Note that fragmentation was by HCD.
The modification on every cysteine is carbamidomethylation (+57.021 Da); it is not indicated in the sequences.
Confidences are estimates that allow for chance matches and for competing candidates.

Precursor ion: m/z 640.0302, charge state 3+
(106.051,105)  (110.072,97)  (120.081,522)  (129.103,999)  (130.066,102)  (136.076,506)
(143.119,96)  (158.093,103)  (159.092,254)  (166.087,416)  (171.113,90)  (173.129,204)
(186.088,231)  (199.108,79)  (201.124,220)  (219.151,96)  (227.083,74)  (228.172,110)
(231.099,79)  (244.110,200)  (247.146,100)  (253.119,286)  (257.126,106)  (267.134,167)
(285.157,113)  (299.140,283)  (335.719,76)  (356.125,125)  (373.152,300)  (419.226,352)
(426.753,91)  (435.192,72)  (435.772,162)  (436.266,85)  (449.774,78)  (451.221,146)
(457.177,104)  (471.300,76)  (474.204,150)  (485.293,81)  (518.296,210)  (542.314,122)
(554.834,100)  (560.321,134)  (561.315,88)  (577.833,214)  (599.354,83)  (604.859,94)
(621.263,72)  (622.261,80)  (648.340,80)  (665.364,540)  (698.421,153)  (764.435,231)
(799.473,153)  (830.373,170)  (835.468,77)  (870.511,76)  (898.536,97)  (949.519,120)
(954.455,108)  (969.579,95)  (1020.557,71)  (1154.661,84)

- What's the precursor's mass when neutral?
  1917.069 Da, the result of (m/z minus 1.00728) times 3.

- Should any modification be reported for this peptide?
  No, there is none to report.

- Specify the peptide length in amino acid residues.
  Number of residues: 18.

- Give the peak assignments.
  106.051 y1 | 120.081 immonium F | 257.126 int(ANA) | 285.157 int(VAN) | 419.226 y4 | 449.774 b8++ | 485.293 b9++ | 518.296 y5 | 542.314 b10++ | 560.321 y11++ | 577.833 b11++ | 599.354 b5 | 648.340 y6-NH3 | 665.364 y6 | 698.421 b6 | 764.435 y7 | 799.473 b7 | 835.468 y8 | 898.536 b8 | 949.519 y9 | 969.579 b9 | 1020.557 y10 | 1154.661 b11

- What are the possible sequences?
  KNKDIVTVANAVFVKNAS (confidence 99%)

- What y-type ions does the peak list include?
  y1, y4, y5, y6, y7, y8, y9, y10 and y11.

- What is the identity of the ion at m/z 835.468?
  The peak at m/z 835.468 is the ion y8, which here means the last 8 residues (AVFVKNAS), charge 1+.

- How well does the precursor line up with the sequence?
  m/z calculated: 640.0301. Resulting error: +0.2 ppm.